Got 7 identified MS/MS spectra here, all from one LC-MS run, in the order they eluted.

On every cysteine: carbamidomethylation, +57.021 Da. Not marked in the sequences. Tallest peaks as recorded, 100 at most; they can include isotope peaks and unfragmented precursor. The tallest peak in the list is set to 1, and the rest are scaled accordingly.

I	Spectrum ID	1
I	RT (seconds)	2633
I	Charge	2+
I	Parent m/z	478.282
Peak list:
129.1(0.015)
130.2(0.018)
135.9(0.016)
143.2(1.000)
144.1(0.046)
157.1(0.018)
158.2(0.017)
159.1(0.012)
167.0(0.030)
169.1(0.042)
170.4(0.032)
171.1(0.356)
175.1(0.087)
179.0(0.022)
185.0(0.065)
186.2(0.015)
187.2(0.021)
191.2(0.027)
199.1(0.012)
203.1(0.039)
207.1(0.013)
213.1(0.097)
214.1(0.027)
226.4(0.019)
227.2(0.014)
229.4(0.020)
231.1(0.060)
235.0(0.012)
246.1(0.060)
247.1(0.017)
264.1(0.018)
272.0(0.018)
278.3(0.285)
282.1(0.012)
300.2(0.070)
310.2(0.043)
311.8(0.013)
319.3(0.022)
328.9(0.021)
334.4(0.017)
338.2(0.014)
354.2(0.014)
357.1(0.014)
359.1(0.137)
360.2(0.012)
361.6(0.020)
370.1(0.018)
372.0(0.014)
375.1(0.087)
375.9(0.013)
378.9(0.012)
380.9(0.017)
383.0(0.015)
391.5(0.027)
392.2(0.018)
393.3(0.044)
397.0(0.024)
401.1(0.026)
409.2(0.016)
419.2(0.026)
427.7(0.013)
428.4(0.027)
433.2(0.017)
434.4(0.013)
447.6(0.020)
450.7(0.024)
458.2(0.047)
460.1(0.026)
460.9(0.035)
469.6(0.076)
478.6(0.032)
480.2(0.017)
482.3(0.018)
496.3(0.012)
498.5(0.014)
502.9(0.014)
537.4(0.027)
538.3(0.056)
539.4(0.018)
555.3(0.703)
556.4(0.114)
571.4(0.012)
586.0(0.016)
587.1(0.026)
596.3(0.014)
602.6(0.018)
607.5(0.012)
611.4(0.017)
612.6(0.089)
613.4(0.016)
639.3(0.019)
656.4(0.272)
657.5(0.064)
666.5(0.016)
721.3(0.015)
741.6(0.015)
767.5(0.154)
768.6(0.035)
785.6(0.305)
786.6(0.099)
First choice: GIETPVLAR
Reliability: 99%
Source protein: 2-dehydropantoate 2-reductase (panE, A0AAX3W9E3)
Taxon: Methylorubrum extorquens
Neutral mass: 954.549 Da
Order taken from the database: G1-I2
Peak annotations: 175.1 y1, 246.1 y2, 359.1 y3, 458.2 y4, 555.3 y5, 278.3 y5++, 656.4 y6, 785.6 y7, 393.3 y7++, 171.1 b2, 300.2 b3, 401.1 b4, 537.4 y5-H2O, 538.3 y5-NH3, 767.5 y7-H2O, 143.2 a2, 360.2 y3 isotope, 539.4 y5-NH3 isotope, 556.4 y5 isotope, 657.5 y6 isotope, 768.6 y7-H2O isotope, 786.6 y7 isotope

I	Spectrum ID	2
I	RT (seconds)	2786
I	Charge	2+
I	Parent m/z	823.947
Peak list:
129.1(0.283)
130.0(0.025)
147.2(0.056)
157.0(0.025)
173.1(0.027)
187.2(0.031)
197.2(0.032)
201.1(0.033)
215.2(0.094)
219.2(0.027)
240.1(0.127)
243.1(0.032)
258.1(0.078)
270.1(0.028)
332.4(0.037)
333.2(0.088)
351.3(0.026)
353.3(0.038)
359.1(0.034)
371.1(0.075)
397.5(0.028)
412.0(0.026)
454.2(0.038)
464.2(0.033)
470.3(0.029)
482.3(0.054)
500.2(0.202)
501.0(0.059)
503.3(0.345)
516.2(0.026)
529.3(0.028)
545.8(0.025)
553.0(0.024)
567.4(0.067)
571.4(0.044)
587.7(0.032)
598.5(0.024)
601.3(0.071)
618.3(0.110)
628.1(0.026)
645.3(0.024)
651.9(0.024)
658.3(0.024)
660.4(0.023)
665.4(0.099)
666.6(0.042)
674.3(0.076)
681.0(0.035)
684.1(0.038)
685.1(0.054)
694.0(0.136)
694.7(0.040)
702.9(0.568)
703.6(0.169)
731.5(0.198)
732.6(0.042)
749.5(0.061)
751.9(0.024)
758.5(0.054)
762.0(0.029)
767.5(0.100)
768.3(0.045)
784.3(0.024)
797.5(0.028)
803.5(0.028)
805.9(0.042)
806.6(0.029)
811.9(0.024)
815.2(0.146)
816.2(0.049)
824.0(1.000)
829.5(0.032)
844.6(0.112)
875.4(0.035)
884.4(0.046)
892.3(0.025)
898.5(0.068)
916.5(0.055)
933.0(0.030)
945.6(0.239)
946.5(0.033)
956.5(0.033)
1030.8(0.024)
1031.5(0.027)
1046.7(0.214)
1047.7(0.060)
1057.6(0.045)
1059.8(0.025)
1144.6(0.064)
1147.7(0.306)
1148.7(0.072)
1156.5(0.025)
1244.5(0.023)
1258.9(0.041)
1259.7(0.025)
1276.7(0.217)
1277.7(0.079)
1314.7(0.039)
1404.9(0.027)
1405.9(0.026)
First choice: IEKETTTIIDGLGEK
Reliability: 99%
Neutral mass: 1645.879 Da
Order taken from the database: G11-L12, G13-E14
Peak annotations: 147.2 y1, 333.2 y3, 503.3 y5, 618.3 y6, 731.5 y7, 844.6 y8, 945.6 y9, 1046.7 y10, 1147.7 y11, 1276.7 y12, 1404.9 y13, 702.9 y13++, 767.5 y14++, 243.1 b2, 500.2 b4, 803.5 b7, 916.5 b8, 1144.6 b10, 1314.7 b12, 129.1 y1-H2O, 258.1 y2-H2O, 694.0 y13-H2O++, 758.5 y14-H2O++, 353.3 b3-H2O, 482.3 b4-H2O, 898.5 b8-H2O, 215.2 a2, 815.2 precursor-H2O++, 732.6 y7 isotope, 946.5 y9 isotope, 1047.7 y10 isotope, 1148.7 y11 isotope, 1277.7 y12 isotope, 1405.9 y13 isotope

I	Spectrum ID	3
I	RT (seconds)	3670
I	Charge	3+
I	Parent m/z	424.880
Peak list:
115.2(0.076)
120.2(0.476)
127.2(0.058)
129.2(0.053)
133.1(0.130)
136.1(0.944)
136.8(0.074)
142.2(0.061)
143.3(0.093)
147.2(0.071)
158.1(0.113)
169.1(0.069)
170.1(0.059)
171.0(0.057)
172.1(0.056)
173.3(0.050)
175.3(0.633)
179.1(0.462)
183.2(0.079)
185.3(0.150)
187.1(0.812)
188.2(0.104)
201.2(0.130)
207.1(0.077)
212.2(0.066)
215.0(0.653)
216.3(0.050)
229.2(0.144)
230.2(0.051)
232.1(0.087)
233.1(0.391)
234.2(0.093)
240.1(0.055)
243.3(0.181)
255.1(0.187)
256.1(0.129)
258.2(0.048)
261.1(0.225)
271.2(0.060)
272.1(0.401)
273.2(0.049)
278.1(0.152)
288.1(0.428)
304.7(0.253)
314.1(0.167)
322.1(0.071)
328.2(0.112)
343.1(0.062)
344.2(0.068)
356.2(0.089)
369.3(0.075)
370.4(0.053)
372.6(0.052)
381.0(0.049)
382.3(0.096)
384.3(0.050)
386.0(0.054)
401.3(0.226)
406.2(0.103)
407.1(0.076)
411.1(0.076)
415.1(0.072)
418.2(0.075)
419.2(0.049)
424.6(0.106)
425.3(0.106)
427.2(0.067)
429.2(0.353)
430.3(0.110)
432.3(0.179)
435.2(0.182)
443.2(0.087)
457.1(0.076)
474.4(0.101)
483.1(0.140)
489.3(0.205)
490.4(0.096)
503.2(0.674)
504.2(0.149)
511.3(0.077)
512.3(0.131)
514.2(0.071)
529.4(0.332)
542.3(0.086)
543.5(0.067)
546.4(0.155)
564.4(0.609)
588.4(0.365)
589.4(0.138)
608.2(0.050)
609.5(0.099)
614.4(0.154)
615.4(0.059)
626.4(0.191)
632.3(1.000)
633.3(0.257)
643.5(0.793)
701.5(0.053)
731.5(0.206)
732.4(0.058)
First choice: DVVDIVEACPR
Reliability: 99%
Source protein: CoA ester lyase (mclA, P71503)
Taxon: Methylorubrum extorquens
Neutral mass: 1271.618 Da
Order taken from the database: D1-V2
Peak annotations: 175.3 y1, 272.1 y2, 432.3 y3, 503.2 y4, 632.3 y5, 731.5 y6, 215.0 b2, 314.1 b3, 429.2 b4, 542.3 b5, 255.1 y2-NH3, 187.1 a2, 430.3 b4 isotope, 504.2 y4 isotope, 633.3 y5 isotope, 732.4 y6 isotope

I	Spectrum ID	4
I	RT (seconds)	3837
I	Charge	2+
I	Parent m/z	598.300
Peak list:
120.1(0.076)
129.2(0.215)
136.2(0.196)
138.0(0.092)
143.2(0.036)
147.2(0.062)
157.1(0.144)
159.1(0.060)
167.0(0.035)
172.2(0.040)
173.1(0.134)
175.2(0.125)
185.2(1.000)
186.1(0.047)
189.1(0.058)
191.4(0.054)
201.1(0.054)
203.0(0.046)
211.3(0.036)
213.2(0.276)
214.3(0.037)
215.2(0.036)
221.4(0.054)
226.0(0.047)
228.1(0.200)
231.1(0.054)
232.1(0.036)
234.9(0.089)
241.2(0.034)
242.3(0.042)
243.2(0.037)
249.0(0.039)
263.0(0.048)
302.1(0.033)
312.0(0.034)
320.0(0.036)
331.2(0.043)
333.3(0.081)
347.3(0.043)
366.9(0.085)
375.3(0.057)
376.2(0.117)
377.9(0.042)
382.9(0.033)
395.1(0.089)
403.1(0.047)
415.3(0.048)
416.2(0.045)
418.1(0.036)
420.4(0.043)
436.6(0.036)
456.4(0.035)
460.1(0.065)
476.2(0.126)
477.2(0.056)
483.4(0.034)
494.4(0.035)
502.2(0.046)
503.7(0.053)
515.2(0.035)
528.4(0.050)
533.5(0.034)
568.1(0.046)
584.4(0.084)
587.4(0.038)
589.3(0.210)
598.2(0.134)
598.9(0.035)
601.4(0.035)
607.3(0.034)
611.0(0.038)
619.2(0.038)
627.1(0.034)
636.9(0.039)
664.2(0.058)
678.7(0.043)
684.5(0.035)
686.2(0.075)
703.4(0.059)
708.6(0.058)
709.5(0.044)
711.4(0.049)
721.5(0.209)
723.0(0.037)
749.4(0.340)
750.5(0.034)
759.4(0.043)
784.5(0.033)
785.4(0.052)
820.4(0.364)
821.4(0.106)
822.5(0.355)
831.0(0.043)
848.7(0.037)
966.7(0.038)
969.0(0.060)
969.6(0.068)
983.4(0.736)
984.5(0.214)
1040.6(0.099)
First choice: IVYACWLDR
Reliability: 99%
Neutral mass: 1194.585 Da
Order taken from the database: I1-V2, L7-D8
Peak annotations: 175.2 y1, 403.1 y3, 749.4 y5, 820.4 y6, 983.4 y7, 213.2 b2, 376.2 b3, 607.3 b5, 157.1 y1-H2O, 185.2 a2, 136.2 immonium Y, 159.1 immonium W, 750.5 y5 isotope, 821.4 y6 isotope, 984.5 y7 isotope

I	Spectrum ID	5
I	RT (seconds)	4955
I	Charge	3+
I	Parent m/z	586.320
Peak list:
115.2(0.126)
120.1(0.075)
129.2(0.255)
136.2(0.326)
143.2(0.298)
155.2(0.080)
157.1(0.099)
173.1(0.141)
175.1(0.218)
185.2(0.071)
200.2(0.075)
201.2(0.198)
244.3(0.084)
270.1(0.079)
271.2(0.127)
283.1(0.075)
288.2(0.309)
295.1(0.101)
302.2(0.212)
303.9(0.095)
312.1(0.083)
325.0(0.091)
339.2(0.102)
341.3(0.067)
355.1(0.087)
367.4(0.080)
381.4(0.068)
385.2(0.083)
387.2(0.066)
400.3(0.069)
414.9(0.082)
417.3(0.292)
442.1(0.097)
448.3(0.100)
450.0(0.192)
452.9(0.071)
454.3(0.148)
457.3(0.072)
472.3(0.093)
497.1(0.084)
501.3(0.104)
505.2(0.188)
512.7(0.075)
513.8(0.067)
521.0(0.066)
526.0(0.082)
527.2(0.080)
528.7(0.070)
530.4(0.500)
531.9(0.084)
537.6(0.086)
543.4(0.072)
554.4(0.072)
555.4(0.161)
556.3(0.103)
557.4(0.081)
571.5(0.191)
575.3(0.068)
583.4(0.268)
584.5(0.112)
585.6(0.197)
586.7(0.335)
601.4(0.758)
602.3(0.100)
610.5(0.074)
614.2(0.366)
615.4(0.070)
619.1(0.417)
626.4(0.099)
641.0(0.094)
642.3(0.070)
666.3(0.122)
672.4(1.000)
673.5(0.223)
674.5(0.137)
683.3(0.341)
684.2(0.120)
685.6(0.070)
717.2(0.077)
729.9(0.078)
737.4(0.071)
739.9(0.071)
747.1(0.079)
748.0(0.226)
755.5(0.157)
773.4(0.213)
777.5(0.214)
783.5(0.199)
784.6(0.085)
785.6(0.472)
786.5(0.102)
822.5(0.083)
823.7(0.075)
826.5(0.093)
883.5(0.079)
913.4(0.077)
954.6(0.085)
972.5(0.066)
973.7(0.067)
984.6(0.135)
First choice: AAESLTEAAQIAALEIR
Reliability: 99%
Neutral mass: 1755.938 Da
Order taken from the database: E3-L5, T6-A8
Peak annotations: 175.1 y1, 288.2 y2, 417.3 y3, 530.4 y4, 601.4 y5, 672.4 y6, 785.6 y7, 457.3 y8++, 984.6 y9, 143.2 b2, 472.3 b5, 773.4 b8, 387.2 b8++, 972.5 b10, 543.4 b11++, 614.2 b13++, 157.1 y1-H2O, 271.2 y2-NH3, 400.3 y3-NH3, 454.3 b5-H2O, 602.3 y5 isotope, 673.5 y6 isotope, 786.5 y7 isotope

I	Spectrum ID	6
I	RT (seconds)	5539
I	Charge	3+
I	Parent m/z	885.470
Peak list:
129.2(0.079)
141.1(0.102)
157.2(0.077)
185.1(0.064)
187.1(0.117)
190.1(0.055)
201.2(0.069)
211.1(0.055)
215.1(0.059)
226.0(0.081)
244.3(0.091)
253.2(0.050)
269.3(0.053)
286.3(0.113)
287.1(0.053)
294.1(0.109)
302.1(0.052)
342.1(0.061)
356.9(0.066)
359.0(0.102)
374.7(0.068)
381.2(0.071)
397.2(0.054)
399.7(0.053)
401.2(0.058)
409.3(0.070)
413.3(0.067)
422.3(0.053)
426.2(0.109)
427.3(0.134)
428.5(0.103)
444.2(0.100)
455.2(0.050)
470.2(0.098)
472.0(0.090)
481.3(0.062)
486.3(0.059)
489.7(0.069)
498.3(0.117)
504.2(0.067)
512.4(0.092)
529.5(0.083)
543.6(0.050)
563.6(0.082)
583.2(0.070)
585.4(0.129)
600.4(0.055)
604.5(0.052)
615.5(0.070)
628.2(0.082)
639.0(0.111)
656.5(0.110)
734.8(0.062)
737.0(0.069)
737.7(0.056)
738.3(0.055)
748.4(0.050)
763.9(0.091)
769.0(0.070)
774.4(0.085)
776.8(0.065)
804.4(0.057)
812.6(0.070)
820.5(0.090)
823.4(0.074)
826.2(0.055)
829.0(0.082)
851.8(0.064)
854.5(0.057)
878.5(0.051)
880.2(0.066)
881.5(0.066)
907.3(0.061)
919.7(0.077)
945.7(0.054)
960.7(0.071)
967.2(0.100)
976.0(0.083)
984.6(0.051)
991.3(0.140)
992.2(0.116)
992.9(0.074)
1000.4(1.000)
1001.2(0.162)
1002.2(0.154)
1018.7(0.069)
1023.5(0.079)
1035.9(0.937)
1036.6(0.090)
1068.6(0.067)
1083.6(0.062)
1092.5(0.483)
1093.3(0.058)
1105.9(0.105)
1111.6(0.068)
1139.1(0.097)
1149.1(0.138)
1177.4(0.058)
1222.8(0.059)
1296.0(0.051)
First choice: ADGDLLAPGRPLTLTWDNGQGLVFK
Reliability: 90%
Source protein: Membrane protein insertase YidC (yidC, A9W590)
Taxon: Methylorubrum extorquens
Neutral mass: 2653.388 Da
Order taken from the database: A1-D2, P8-N18, G19-Q20, G21-V23, F24-K25
Peak annotations: 294.1 y2, 563.6 y5, 748.4 y7, 1000.4 y18++, 1035.9 y19++, 1092.5 y20++, 1149.1 y21++, 187.1 b2, 244.3 b3, 359.0 b4, 585.4 b6, 656.5 b7, 991.3 y18-H2O++, 226.0 b3-H2O, 444.2 a5

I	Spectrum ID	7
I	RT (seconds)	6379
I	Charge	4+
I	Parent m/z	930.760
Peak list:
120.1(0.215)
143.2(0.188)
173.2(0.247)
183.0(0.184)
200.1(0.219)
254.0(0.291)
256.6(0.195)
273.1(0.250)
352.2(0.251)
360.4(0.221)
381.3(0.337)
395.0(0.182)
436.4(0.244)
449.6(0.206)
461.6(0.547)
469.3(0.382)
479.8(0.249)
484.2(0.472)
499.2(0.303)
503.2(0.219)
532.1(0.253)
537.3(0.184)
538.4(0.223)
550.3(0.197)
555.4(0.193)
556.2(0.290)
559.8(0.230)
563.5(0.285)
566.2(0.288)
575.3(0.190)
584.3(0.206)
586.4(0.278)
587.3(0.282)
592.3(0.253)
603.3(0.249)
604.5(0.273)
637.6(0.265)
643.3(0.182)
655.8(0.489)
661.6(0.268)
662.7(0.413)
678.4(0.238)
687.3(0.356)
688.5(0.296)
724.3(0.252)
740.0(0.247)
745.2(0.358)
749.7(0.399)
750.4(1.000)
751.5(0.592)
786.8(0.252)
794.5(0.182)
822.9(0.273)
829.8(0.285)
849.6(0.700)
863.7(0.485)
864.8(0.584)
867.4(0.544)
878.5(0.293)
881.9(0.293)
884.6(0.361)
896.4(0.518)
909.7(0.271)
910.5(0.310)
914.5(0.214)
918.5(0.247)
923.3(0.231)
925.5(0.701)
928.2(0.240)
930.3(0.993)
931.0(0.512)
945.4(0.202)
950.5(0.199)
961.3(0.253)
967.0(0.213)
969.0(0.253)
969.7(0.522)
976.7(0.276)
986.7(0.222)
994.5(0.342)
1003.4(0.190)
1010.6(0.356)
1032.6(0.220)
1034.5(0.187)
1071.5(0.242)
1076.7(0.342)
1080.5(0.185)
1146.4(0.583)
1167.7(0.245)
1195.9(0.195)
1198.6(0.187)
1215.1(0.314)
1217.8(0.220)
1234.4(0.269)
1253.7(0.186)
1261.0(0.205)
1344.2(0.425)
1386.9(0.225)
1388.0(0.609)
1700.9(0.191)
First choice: VDVHIVPSEVAPTGIGEPGVPVLAPAIANAVFAATGQR
Reliability: 90%
Neutral mass: 3719.011 Da
Order taken from the database: V1-E9, P12-G16, P18-G19, V20-A24, P25-A28, N29-A30, A34-T35, G36-R38
Peak annotations: 360.4 y3, 532.1 y5, 603.3 y6, 750.4 y7, 849.6 y8, 1034.5 y10, 1386.9 y14, 1010.6 y21++, 976.7 b9, 538.4 b10++, 1146.4 b11, 786.8 b16++, 1700.9 b17, 928.2 b19++, 1167.7 b24++, 1344.2 b28++, 586.4 y6-NH3, 120.1 immonium F, 751.5 y7 isotope

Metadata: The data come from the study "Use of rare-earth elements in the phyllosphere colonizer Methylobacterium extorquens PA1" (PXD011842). Sample source (organism): Methylorubrum extorquens PA1. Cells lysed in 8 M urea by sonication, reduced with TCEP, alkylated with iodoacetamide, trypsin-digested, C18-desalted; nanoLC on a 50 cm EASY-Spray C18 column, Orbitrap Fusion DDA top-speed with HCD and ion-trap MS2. Enzymatic digestion was performed using trypsin. Spectra from Orbitrap Fusion, fragmentation method HCD. Fragment masses are of low resolution, good to about 0.5 m/z.